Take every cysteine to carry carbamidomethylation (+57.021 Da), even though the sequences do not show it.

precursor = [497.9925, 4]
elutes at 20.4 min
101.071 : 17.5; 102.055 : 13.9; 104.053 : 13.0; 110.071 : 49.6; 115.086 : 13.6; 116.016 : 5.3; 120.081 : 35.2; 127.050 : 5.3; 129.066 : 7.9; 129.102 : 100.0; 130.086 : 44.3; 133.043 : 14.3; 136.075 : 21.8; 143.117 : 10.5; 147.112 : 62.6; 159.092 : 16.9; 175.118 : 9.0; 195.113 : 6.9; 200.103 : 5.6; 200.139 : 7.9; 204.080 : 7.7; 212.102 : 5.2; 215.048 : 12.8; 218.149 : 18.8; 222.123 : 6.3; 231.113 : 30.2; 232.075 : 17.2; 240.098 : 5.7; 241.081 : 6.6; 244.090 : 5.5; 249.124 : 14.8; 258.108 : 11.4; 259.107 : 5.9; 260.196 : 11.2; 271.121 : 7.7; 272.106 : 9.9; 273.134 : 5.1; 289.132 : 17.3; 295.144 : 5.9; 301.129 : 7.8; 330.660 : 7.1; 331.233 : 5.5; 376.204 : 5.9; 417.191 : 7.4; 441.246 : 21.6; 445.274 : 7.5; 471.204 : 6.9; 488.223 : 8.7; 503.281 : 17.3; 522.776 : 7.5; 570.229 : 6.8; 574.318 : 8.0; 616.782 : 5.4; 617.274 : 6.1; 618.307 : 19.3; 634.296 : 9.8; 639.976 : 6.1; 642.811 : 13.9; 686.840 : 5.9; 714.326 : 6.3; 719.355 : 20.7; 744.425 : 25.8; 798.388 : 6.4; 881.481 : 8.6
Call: ACKQEAQEYHGIENLAK
Confidence: almost certain, 99%
Competing matches: none
PTMs: only the fixed ones; Error: -0.6 ppm; Bonds covered: 12 of 16; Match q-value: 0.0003; Source protein: Complement component C8 beta chain (c8b, A0A1S3R506); Residues: 812-828; Taxon: Salmo salar; Precursor neutral mass: 1987.941 Da; Residues whose order the peaks leave open: K3-Q4, A6-E8, G11-I12
Peak assignments:
101.071 : 17.5 imm(Q); 102.055 : 13.9 imm(E); 104.053 : 13.0 none; 110.071 : 49.6 imm(H); 115.086 : 13.6 none; 116.016 : 5.3 none; 120.081 : 35.2 none; 127.050 : 5.3 none; 129.066 : 7.9 none; 129.102 : 100.0 y1-H2O; 130.086 : 44.3 y1-NH3; 133.043 : 14.3 imm(C(cam)); 136.075 : 21.8 imm(Y); 143.117 : 10.5 none; 147.112 : 62.6 y1; 159.092 : 16.9 none; 175.118 : 9.0 none; 195.113 : 6.9 none; 200.103 : 5.6 none; 200.139 : 7.9 y2-H2O; 204.080 : 7.7 a2; 212.102 : 5.2 none; 215.048 : 12.8 none; 218.149 : 18.8 y2; 222.123 : 6.3 none; 231.113 : 30.2 none; 232.075 : 17.2 b2; 240.098 : 5.7 none; 241.081 : 6.6 none; 244.090 : 5.5 none; 249.124 : 14.8 none; 258.108 : 11.4 none; 259.107 : 5.9 none; 260.196 : 11.2 none; 271.121 : 7.7 none; 272.106 : 9.9 none; 273.134 : 5.1 none; 289.132 : 17.3 none; 295.144 : 5.9 none; 301.129 : 7.8 none; 330.660 : 7.1 none; 331.233 : 5.5 y3; 376.204 : 5.9 none; 417.191 : 7.4 internal CKQ; 441.246 : 21.6 y8(2+); 445.274 : 7.5 y4; 471.204 : 6.9 b4-NH3; 488.223 : 8.7 b4; 503.281 : 17.3 none; 522.776 : 7.5 y9(2+); 570.229 : 6.8 none; 574.318 : 8.0 y5; 616.782 : 5.4 none; 617.274 : 6.1 b5; 618.307 : 19.3 none; 634.296 : 9.8 none; 639.976 : 6.1 y16(3+); 642.811 : 13.9 y11-NH3(2+); 686.840 : 5.9 y12(2+); 714.326 : 6.3 none; 719.355 : 20.7 none; 744.425 : 25.8 y7; 798.388 : 6.4 none; 881.481 : 8.6 y8

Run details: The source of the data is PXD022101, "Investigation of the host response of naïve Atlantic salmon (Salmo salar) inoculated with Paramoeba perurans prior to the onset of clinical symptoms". The sample analysed here came from Salmo salar. The sample: material: blood serum. Digestion of the proteins employed trypsin. Spectra from Q Exactive, fragmentation method HCD.